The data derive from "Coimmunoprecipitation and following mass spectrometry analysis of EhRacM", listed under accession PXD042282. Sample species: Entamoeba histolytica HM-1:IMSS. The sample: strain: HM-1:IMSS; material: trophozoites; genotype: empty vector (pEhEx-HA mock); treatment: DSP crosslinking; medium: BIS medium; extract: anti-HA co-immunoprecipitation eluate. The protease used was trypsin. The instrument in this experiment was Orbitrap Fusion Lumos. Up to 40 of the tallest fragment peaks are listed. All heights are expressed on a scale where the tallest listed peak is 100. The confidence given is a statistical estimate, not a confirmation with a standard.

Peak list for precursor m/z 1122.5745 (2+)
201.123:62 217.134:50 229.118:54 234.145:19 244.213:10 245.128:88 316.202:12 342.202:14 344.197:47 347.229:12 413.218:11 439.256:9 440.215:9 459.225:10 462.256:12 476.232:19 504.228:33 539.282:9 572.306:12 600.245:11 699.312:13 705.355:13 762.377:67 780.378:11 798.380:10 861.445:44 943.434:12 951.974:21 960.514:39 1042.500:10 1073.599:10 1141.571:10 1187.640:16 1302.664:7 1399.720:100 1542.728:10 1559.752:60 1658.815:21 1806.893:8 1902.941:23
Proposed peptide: DILPFVC(+57.02)PDNIVVGGWDISK (almost certain)
PTMs: carbamidomethylation on C7; Precursor error: +2.1 ppm; Cleavages seen: 16 of 19
Ion assignments:
1399.720 → y13
245.128 → internal-PF
762.377 → y7
201.123 → a2
1559.752 → y14
229.118 → b2
217.134 → internal-PF-CO
344.197 → internal-PFV
861.445 → y8
960.514 → y9
504.228 → internal-PFVC(+57.02)
1902.941 → y17
951.974 → y17^2
1658.815 → y15
234.145 → y2
1187.640 → y11
342.202 → b3
705.355 → y6
462.256 → y4
347.229 → y3
780.378 → y14^2
1542.728 → y14-NH3
1073.599 → y10
439.256 → b4
440.215 → internal-PDNI
539.282 → internal-PDNIV
1302.664 → y12